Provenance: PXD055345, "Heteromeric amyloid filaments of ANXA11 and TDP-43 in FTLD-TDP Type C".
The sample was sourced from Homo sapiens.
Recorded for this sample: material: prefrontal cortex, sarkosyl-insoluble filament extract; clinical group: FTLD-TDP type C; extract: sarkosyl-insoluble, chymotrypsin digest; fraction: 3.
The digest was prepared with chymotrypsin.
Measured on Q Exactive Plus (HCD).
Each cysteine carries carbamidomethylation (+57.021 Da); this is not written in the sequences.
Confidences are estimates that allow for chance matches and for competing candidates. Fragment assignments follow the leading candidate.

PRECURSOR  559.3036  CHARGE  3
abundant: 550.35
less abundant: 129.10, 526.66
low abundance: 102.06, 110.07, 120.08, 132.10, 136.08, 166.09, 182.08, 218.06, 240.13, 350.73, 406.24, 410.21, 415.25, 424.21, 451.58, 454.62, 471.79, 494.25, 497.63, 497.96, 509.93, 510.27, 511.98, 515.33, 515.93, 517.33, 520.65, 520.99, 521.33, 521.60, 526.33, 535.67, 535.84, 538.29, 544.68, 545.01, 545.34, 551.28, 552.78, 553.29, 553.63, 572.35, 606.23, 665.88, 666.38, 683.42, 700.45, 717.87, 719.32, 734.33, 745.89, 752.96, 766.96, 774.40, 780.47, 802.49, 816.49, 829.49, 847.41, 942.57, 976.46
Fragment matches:
y1	132.10
y4	515.33
y5	572.35
y6	700.45
y6^2+	350.73
y7	829.49
y7^2+	415.25
y8	942.57
y8^2+	471.79
y9^2+	535.84
y11^2+	665.88
y12^2+	745.89
y13^2+	774.40
b5	606.23
b6	734.33
b7	847.41
b7^2+	424.21
b8	976.46
b9^2+	552.78
y6-NH3	683.42
y7-H2O^2+	406.24
p-NH3^3+	553.63
E immonium	102.06
y11^2+ isotope	666.38
Candidate sequences:
1) KGCMEKIEKGQVRL [99%]
Monoisotopic mass: 1674.8909 Da
Precursor error: -1.2 ppm
Matched intensity: 28%
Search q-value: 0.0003
Protein match: Poly [ADP-ribose] polymerase 1 (PARP1, P09874)
Protein positions: 126-139
Order not shown by the fragments: M4-E5, Q11-R13